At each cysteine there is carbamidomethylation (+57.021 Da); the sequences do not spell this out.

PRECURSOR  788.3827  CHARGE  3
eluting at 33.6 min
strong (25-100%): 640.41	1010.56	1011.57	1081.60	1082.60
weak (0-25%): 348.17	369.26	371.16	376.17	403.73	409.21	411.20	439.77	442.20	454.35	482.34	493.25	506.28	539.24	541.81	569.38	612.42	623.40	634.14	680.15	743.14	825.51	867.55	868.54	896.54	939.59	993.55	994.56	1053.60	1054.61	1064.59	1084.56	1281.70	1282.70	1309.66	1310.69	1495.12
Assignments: none made
Matches: no reliable match
Observed mass: 2362.126 Da

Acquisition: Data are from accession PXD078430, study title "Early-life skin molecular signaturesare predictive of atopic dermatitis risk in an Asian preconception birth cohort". Biological source: Homo sapiens. Conditions of this sample: material: skin tape strip (antecubital fossa); time: week 1. Protease used: trypsin. MS/MS on Orbitrap Eclipse, fragmentation by HCD.